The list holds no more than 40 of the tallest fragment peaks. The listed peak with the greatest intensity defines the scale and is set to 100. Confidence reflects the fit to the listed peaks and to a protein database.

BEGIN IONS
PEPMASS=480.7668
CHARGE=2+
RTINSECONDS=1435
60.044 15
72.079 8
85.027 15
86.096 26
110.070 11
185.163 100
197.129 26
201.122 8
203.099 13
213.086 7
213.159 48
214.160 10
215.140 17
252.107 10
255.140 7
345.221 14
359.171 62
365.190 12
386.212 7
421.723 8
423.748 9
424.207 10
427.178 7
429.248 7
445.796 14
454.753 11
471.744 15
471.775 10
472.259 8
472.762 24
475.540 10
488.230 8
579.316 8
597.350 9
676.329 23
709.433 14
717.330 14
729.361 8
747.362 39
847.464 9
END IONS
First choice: NHLLPNPR - 70%
Neutral mass: 959.519 Da
Marked peaks:
| m/z | ion |
|---|---|
| 386.212 | y3 |
| 709.433 | y6 |
| 423.748 | y7^2 |
| 252.107 | b2 |
| 365.190 | b3 |
| 255.140 | y2-17 |
| 579.316 | y5-17 |
| 472.259 | p-17^2 |
| 86.096 | imm. L/I |
| 110.070 | imm. H |

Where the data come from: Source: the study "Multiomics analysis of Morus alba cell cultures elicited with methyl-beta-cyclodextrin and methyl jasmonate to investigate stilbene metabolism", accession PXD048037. The biological source of the sample is Morus alba. Experimental condition: material: suspension culture cells; extract: total protein, phenol extraction, tryptic digest; time: 24 h. The proteins were cleaved with trypsin. Spectra from 6550 iFunnel Q-TOF LC/MS, fragmentation method CID.